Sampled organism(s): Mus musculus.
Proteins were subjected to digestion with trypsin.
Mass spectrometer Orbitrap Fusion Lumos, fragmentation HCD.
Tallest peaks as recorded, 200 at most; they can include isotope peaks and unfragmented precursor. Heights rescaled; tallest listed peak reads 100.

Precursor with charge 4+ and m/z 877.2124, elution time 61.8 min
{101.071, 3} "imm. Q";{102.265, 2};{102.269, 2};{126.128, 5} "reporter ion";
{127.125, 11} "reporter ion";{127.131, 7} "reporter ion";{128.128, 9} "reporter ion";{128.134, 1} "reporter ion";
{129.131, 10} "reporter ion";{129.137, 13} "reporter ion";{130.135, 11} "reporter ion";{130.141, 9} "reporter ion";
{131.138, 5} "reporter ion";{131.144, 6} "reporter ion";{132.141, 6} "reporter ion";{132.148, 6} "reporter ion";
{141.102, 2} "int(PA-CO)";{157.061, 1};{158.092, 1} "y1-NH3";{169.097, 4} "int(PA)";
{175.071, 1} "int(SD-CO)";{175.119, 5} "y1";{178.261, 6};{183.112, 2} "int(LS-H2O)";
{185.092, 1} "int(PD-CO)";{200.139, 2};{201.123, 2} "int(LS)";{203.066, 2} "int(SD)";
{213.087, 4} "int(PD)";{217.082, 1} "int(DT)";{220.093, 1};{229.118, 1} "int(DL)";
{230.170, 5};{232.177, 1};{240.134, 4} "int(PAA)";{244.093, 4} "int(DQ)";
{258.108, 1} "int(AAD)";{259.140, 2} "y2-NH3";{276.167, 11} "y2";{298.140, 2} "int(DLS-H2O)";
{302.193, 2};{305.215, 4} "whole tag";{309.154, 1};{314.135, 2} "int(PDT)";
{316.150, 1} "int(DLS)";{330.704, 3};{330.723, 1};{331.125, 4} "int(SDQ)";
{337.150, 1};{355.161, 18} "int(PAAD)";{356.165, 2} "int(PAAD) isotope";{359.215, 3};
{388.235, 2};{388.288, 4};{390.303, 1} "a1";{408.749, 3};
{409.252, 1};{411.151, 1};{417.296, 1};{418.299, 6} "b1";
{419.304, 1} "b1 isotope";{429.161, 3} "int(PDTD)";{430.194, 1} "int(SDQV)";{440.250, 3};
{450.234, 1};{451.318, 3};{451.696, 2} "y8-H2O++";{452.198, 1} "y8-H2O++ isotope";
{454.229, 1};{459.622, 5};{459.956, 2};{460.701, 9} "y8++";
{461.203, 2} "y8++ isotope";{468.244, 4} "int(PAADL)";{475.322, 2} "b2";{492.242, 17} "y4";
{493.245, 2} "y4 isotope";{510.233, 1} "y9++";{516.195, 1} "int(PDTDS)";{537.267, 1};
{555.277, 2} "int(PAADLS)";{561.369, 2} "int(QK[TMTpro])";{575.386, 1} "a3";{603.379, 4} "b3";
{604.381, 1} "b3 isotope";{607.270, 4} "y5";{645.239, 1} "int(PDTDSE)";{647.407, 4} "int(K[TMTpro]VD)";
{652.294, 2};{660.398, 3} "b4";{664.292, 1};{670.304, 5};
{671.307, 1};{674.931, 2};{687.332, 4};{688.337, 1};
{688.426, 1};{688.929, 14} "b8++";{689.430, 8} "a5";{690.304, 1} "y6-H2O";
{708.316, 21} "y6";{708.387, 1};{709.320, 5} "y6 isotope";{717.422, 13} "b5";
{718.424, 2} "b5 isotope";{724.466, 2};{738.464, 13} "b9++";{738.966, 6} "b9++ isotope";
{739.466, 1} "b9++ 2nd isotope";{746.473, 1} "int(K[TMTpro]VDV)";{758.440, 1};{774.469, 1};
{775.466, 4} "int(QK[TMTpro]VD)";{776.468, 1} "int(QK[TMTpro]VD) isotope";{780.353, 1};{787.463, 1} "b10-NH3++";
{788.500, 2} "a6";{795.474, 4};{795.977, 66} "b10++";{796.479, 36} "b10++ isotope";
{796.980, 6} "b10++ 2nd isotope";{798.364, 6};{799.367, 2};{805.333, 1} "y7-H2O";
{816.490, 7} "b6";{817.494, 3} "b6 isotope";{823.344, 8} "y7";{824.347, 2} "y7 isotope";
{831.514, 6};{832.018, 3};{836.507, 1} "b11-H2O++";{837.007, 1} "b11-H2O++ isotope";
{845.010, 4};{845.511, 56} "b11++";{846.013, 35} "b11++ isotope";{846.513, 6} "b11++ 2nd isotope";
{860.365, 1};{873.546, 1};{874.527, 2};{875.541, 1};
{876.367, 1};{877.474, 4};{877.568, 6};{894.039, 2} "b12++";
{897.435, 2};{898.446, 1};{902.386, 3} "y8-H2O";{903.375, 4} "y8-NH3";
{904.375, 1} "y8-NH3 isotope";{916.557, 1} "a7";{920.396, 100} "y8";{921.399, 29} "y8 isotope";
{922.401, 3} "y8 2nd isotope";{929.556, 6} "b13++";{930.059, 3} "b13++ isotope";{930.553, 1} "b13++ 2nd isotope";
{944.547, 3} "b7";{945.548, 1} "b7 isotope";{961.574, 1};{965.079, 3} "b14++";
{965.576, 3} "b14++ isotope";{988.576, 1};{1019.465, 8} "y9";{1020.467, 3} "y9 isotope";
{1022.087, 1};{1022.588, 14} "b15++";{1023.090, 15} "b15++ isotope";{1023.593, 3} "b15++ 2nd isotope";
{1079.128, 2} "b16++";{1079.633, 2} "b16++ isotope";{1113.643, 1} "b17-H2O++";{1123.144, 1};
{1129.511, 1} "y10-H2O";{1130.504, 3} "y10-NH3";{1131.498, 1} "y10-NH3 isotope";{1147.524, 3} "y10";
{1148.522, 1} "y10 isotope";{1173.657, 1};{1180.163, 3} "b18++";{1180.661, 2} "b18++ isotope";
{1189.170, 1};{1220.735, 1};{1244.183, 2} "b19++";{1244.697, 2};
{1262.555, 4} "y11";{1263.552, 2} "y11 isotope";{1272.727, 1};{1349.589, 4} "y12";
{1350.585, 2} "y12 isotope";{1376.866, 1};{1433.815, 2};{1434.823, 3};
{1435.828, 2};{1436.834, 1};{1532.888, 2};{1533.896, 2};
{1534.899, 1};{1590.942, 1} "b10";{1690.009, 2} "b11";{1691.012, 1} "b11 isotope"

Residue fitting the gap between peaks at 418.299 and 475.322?
The gap equals 57.023 and corresponds to glycine (G), which has a residue mass of 57.021.

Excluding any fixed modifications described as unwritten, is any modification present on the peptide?
Yes. The peptide carries the following: a TMTpro tag on the N-terminus and a TMTpro tag on K8.

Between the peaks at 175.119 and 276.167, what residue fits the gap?
The distance between the peaks is 101.048, which fits the residue mass of threonine (T), 101.048.

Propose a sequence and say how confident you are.
[TMTpro]-LGQGGVQK[TMTpro]VDVPAADLSDQVPDTDSETR [very high, 99%]

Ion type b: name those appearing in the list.
b1, b2, b3, b4, b5, b6, b7, b8, b9, b10, b11, b12, b13, b14, b15, b16, b18 and b19.

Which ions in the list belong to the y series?
y1, y2, y4, y5, y6, y7, y8, y9, y10, y11 and y12.

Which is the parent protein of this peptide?
Complement C3 (C3, P01027), residues 952 to 979.